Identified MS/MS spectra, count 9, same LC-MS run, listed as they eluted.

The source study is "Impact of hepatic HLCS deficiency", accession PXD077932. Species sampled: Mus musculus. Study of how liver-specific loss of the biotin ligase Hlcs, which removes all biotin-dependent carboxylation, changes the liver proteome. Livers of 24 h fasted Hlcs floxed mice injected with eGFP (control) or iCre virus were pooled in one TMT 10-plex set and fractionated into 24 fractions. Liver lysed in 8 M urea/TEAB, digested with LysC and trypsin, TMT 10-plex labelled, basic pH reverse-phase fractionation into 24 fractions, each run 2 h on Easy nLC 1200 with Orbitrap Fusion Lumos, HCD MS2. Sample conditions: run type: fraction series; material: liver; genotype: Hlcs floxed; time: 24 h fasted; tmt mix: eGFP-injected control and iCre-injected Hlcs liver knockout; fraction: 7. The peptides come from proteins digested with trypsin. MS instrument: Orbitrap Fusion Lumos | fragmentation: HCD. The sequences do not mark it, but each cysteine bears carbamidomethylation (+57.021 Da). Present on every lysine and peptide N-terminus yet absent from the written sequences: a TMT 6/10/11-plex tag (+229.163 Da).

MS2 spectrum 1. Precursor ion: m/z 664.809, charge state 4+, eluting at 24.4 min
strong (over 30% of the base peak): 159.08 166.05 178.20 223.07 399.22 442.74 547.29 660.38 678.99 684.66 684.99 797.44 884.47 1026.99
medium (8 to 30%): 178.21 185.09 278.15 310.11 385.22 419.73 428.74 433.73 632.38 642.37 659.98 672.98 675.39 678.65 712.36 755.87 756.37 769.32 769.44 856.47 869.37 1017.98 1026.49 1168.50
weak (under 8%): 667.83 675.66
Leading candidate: ETSLHSPSNTSASHSQGGGPPTSGM[Oxidation] - high
Modified residues: oxidation on M25 | Bonds covered: 8 of 24 | Precursor neutral mass: 2655.207 Da
Identified fragments: y2-CH4SO = 159.08 | y1 = 166.05 | internal SP = 185.09 | y2 = 223.07 | y3 = 310.11 | b5^2+ = 399.22 | b6-H2O^2+ = 433.73 | b6^2+ = 442.74 | b3 = 547.29 | a4 = 632.38 | b4-H2O = 642.37 | b4 = 660.38 | b19^3+ = 684.66 | b19^3+ M+1 = 684.99 | b12-H2O^2+ = 712.36 | b13-H2O^2+ = 755.87 | b13-H2O^2+ M+1 = 756.37 | a5 = 769.44 | b5 = 797.44 | a6 = 856.47 | b6 = 884.47 | b19-NH3^2+ = 1017.98 | b19^2+ = 1026.49 | b19^2+ M+1 = 1026.99

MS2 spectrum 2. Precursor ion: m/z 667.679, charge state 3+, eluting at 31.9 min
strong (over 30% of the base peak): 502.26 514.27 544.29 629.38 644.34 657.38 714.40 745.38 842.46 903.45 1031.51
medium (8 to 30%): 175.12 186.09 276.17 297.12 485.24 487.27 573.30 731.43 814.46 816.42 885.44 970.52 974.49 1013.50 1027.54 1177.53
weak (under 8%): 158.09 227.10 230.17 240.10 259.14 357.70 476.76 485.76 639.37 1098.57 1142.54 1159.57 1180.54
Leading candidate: AGEGLGQQGASATAAPETR - very high
Modified residues: only the fixed ones | Bonds covered: 15 of 18 | Precursor neutral mass: 2000.015 Da
Identified fragments: y1-NH3 = 158.09 | y1 = 175.12 | internal GQ = 186.09 | internal PE = 227.10 | cleaved tag = 230.17 | y2-NH3 = 259.14 | y2 = 276.17 | y4-NH3 = 485.24 | b3 = 487.27 | y4 = 502.26 | b4 = 544.29 | y5 = 573.30 | a5 = 629.38 | b5-H2O = 639.37 | y6 = 644.34 | b5 = 657.38 | b6 = 714.40 | y7 = 745.38 | a7 = 814.46 | y8 = 816.42 | b7 = 842.46 | y9-H2O = 885.44 | y9 = 903.45 | b8 = 970.52 | y10 = 974.49 | y11-H2O = 1013.50 | b9 = 1027.54 | y11 = 1031.51 | b10 = 1098.57 | y12-NH3 = 1142.54 | y12 = 1159.57

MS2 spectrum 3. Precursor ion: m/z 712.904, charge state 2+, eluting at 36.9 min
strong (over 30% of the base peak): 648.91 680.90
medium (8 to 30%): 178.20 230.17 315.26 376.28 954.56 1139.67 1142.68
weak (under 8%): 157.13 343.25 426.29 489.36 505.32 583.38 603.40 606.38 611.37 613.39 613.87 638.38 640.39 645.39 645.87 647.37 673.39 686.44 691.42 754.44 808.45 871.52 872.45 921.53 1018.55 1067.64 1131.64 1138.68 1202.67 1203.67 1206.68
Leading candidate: LM[Oxidation]GQM[Oxidation]NIK - high
Modified residues: oxidation on M2 and oxidation on M5 | Bonds covered: 4 of 7 | Precursor neutral mass: 1423.793 Da
Identified fragments: cleaved tag = 230.17 | a1 = 315.26 | b1 = 343.25 | y1 = 376.28 | b2-CH4SO = 426.29 | y2 = 489.36 | y3 = 603.40 | b4-CH4SO = 611.37 | precursor-CH4SO^2+ = 680.90 | y4-CH4SO = 686.44 | y6-CH4SO = 871.52 | b6-CH4SO = 872.45 | y7-CH4SO = 1018.55

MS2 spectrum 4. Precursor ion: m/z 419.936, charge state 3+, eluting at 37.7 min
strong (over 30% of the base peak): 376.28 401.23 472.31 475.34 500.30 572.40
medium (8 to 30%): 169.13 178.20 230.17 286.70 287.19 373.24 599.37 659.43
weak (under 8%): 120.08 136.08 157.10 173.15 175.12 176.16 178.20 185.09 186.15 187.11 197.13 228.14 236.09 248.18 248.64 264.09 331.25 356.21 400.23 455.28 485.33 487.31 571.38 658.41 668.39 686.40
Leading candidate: GNVVSPVK - very high
Modified residues: only the fixed ones | Bonds covered: 7 of 7 | Precursor neutral mass: 1256.786 Da
Identified fragments: internal SP-CO = 157.10 | internal PV-CO = 169.13 | internal SP = 185.09 | internal VS = 187.11 | internal PV = 197.13 | cleaved tag = 230.17 | y3^2+ = 286.70 | b1 = 287.19 | a2 = 373.24 | y1 = 376.28 | b2 = 401.23 | a3 = 472.31 | y2 = 475.34 | b3 = 500.30 | a4 = 571.38 | y3 = 572.40 | b4 = 599.37 | a5 = 658.41 | y4 = 659.43 | b5-H2O = 668.39 | b5 = 686.40

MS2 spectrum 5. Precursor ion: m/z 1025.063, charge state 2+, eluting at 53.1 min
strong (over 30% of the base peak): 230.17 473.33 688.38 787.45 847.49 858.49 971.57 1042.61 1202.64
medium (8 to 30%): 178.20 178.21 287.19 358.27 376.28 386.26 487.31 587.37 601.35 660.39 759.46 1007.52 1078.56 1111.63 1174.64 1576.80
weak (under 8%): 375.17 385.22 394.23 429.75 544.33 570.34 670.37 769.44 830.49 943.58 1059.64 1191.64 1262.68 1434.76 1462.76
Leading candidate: GVTGGSVAIACPYNPK - very high
Modified residues: only the fixed ones | Bonds covered: 14 of 15 | Precursor neutral mass: 2048.111 Da
Identified fragments: cleaved tag = 230.17 | b1 = 287.19 | a2 = 358.27 | internal PYN = 375.17 | y1 = 376.28 | b2 = 386.26 | y2 = 473.33 | b3 = 487.31 | b4 = 544.33 | y3-NH3 = 570.34 | y3 = 587.37 | b5 = 601.35 | a6 = 660.39 | b6-H2O = 670.37 | b6 = 688.38 | a7 = 759.46 | b7-H2O = 769.44 | b7 = 787.45 | a8 = 830.49 | y5 = 847.49 | b8 = 858.49 | a9 = 943.58 | b9 = 971.57 | y6 = 1007.52 | b10 = 1042.61 | y7 = 1078.56 | a11 = 1174.64 | y8 = 1191.64 | b11 = 1202.64 | y9 = 1262.68 | a13 = 1434.76 | b13 = 1462.76 | b14 = 1576.80

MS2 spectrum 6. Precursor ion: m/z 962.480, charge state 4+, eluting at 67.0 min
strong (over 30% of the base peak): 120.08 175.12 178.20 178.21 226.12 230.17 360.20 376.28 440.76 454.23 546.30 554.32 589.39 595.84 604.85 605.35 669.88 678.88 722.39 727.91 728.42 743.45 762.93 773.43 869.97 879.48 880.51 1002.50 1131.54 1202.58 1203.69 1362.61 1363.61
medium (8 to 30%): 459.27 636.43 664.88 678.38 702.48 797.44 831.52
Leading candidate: ALELSHLNTFVSSQPAGLDFQCAEGGDNLSVGQR - high
Modified residues: only the fixed ones | Bonds covered: 15 of 33 | Precursor neutral mass: 3845.891 Da
Identified fragments: imm F = 120.08 | y1 = 175.12 | internal QP = 226.12 | cleaved tag = 230.17 | y3 = 360.20 | b6^2+ = 440.76 | internal PAGLD = 454.23 | y4 = 459.27 | y5 = 546.30 | b8^2+ = 554.32 | b9-H2O^2+ = 595.84 | b9^2+ = 604.85 | b9^2+ M+1 = 605.35 | b10^2+ = 678.38 | b10^2+ M+1 = 678.88 | b11^2+ = 727.91 | b11^2+ M+1 = 728.42 | b5 = 743.45 | y7 = 773.43 | b14-H2O^2+ = 869.97 | b6 = 880.51 | y10 = 1002.50 | y11 = 1131.54 | y12 = 1202.58 | y13 = 1362.61 | y13 M+1 = 1363.61

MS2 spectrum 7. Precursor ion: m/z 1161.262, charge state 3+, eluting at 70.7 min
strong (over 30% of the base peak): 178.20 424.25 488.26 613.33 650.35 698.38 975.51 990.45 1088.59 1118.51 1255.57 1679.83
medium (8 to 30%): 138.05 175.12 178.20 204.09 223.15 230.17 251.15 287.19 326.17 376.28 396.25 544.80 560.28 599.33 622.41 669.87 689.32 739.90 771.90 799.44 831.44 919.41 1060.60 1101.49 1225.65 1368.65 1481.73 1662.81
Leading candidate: GHPEPLDLHLGM[Oxidation]FLPTLLHQATEEQQER - very high
Modified residues: oxidation on M12 | Bonds covered: 19 of 27 | Precursor neutral mass: 3480.764 Da
Identified fragments: y1 = 175.12 | internal LH-CO = 223.15 | cleaved tag = 230.17 | internal LH = 251.15 | b1 = 287.19 | internal PLD = 326.17 | a2 = 396.25 | b2 = 424.25 | b7^2+ = 488.26 | b8^2+ = 544.80 | y4 = 560.28 | b9^2+ = 613.33 | b4 = 650.35 | b10^2+ = 669.87 | y5 = 689.32 | b11^2+ = 698.38 | b12^2+ = 771.90 | y7 = 919.41 | b7 = 975.51 | y8 = 990.45 | a8 = 1060.60 | b8 = 1088.59 | y9-NH3 = 1101.49 | y9 = 1118.51 | b9 = 1225.65 | y10 = 1255.57 | y11 = 1368.65 | y12 = 1481.73 | y14-NH3 = 1662.81 | y14 = 1679.83

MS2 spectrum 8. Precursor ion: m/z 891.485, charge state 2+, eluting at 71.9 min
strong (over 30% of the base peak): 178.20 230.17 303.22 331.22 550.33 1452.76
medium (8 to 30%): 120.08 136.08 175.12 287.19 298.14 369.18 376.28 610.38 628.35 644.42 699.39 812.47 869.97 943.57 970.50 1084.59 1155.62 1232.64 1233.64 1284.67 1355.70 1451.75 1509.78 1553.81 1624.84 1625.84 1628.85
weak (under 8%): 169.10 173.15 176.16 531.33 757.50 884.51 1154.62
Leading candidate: TPAEALASFDYIVR - high
Modified residues: only the fixed ones | Bonds covered: 6 of 13 | Precursor neutral mass: 1780.955 Da
Identified fragments: imm F = 120.08 | imm Y = 136.08 | y1 = 175.12 | cleaved tag = 230.17 | internal PAE = 298.14 | a1 = 303.22 | b1 = 331.22 | internal PAEA = 369.18 | y4 = 550.33 | b4 = 628.35 | b5 = 699.39 | b6 = 812.47 | y8 = 970.50 | y10 = 1154.62 | b10 = 1232.64 | y13 = 1451.75

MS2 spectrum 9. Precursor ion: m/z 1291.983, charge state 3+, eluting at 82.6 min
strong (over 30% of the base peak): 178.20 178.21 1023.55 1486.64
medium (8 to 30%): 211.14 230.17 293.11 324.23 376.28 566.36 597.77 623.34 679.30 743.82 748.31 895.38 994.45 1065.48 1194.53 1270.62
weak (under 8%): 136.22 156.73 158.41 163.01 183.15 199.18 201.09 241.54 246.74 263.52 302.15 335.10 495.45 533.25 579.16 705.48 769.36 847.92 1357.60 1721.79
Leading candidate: QCDDFVAEYEPLLLEILVEVMDPGFVCSK - high
Modified residues: only the fixed ones | Bonds covered: 10 of 28 | Precursor neutral mass: 3872.927 Da
Identified fragments: cleaved tag = 230.17 | internal PGF = 302.15 | internal PLL = 324.23 | y1 = 376.28 | internal PLLLE = 566.36 | y3 = 623.34 | b4 = 748.31 | b5 = 895.38 | b6 = 994.45 | y7 = 1023.55 | b7 = 1065.48 | b8 = 1194.53 | b9 = 1357.60 | b10 = 1486.64